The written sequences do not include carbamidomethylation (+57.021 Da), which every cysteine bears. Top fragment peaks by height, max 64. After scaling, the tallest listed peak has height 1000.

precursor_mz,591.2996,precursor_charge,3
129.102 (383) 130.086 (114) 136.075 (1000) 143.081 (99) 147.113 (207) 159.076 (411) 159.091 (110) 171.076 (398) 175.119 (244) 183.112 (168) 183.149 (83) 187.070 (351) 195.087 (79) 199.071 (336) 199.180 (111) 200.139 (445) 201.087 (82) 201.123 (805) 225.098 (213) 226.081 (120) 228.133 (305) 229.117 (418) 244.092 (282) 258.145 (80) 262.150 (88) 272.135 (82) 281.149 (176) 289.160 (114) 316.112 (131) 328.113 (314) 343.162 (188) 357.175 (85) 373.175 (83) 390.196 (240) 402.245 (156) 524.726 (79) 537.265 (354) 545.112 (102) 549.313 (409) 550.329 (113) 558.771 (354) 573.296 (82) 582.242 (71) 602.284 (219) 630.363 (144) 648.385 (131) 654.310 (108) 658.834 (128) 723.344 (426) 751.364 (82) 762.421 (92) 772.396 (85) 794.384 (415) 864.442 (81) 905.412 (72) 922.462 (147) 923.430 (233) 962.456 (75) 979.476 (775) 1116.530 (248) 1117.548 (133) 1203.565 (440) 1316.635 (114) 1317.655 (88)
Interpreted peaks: 175.119 = y1, 289.160 = y2, 402.245 = y3, 549.313 = y4, 648.385 = y5, 762.421 = y6, 922.462 = y7, 979.476 = y8, 1116.530 = y9, 558.771 = y9^2, 1203.565 = y10, 602.284 = y10^2, 1316.635 = y11, 658.834 = y11^2, 772.396 = y13^2, 229.117 = b2, 343.162 = b3, 272.135 = y2-17, 905.412 = y7-17, 962.456 = y8-17, 201.123 = a2, 357.175 = int ENI
Suggested sequence: VENIISHGCNVFINR, 0.99
Mods: only the fixed ones | Elemental formula: C76H122N24O23S | Calculated mass: 1770.8835 Da | Error: -3.7 ppm | Intensity explained: 38% | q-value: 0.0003 | Neutral mass: 1770.877 Da

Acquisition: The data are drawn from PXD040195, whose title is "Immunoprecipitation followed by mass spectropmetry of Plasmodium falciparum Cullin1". The sample analysed here came from Plasmodium falciparum 3D7. Sample details: material: parasite lysate (asexual erythrocytic stages); genotype: GFP-expressing control; treatment: GFP-Trap immunoprecipitation; time: asynchronous culture; medium: RPMI 1640-albumax with human erythrocytes; extract: GFP-Trap eluate, in-gel tryptic digest. The proteins had been digested by trypsin. Which instrument and fragmentation? Q Exactive HF and HCD.